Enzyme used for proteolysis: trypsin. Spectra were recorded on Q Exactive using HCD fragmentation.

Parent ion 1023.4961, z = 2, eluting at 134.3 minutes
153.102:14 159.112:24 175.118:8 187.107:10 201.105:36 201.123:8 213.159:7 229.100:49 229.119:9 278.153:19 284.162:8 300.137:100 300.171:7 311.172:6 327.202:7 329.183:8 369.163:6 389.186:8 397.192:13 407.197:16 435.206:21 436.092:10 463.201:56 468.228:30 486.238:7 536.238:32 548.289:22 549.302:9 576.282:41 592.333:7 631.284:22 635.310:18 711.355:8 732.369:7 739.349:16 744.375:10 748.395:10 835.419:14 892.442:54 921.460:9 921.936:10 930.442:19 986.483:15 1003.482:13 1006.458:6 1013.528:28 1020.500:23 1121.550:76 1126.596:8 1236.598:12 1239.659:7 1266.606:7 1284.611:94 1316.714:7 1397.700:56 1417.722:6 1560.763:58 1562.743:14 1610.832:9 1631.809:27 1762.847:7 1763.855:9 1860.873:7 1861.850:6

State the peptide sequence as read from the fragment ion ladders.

The precursor's neutral mass is 2044.978 Da, given m/z 1023.4961 and charge 2+.

We read the y series from the C-terminus, starting from water plus a proton (19.018):
y2 278.153: +259.135 = perhaps K + M (order unknown)
y3 407.197: +129.044 = E
y4 536.238: +129.041 = E
y5 635.310: +99.072 = V
y6 748.395: +113.085 = L/I
y7 835.419: +87.024 = S
y8 892.442: +57.023 = G
y9 1020.500: +128.058 = Q
y10 1121.550: +101.050 = T
y11 1284.611: +163.061 = Y
y12 1397.700: +113.089 = L/I
y13 1560.763: +163.063 = Y
y14 1631.809: +71.046 = A
y15 1762.847: +131.038 = M
From the last y ion to the intact peptide (MH+): 283.14 = perhaps P + W (order unknown)

b series, reading in from the N-terminus, initial value a proton (1.007):
b2 187.107: +186.100 = perhaps S + V (order unknown)
b3 284.162: +97.055 = P
b5 486.238: +202.076 = perhaps A + M, or D + S, or T + T (order unknown)

What the steps support is <gap 186.100>PMAYLYTQGSLVEE<gap 259.135>; they leave the rest open. Leu and Ile weigh the same, so both are written L.

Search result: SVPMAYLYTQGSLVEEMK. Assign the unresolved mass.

Gap 186.100 -> SV (186.100)
Gap 259.135 -> MK (259.135)
Calculated mass 2044.985 Da; observed 2044.978 Da.

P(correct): 99%
Fragment annotation: int(PMA) = 300.137 | y11 = 1284.611 | y10 = 1121.550 | y13 = 1560.763 | int(PMAY) = 463.201 | y12 = 1397.700 | y8 = 892.442 | int(PM) = 229.100 | int(PMAYL) = 576.282 | int(PM-CO) = 201.105 | y4 = 536.238 | b5-H2O = 468.228 | y14 = 1631.809 | a2 = 159.112 | y9 = 1020.500 | b6-H2O = 631.284 | y16(2+) = 930.442 | y2 = 278.153 | y5 = 635.310 | y3 = 407.197 | int(PMAYLY) = 739.349 | y7 = 835.419 | y9-NH3 = 1003.482 | b4-H2O = 397.192 | b7-H2O = 744.375 | y6 = 748.395 | y16-NH3(2+) = 921.936 | b2 = 187.107 | y15 13C = 1763.855 | y16-H2O(2+) = 921.460 | int(VE) = 229.119 | b3 = 284.162 | y3-H2O = 389.186 | int(SL) = 201.123 | y15 = 1762.847 | int(LV) = 213.159 | b5 = 486.238 | y11-H2O = 1266.606